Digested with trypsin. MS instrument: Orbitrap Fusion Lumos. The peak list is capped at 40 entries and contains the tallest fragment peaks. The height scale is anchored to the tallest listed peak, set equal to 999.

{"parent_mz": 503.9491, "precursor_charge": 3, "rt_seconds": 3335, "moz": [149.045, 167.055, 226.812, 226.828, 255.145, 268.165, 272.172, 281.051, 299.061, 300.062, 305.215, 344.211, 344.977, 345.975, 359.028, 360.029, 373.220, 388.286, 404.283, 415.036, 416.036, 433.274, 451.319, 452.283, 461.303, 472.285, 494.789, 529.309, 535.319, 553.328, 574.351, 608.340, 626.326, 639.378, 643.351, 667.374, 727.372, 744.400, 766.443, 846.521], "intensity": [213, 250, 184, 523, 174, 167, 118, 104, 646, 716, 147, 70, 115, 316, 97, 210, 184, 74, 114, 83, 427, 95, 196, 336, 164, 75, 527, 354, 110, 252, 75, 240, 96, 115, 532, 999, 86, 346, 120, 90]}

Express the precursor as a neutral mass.
From (m/z − 1.00728) × 3 we get 1508.825 Da.

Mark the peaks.
272.172: y2 +PR; 373.220: y3 +T; 472.285: y4 +V; 529.309: y5 +G; 643.351: y6 +N; 744.400: y7 +T; 452.283: b1 +(+304.21)-F; 553.328: b2 +T; 667.374: b3 +N; 766.443: b4 +V; 255.145: y2-NH3; 626.326: y6-NH3; 727.372: y7-NH3; 535.319: b2-H2O; 639.378: a3; 305.215: intact tag

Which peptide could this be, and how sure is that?
(+304.21)-FTNVTNGVTPR 0.99

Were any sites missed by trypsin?
There are none.

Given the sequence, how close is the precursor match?
The theoretical value, m/z 503.9497, yields a relative error of -1.1 ppm.

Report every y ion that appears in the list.
y2, y3, y4, y5, y6 and y7.

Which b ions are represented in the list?
b1, b2, b3 and b4.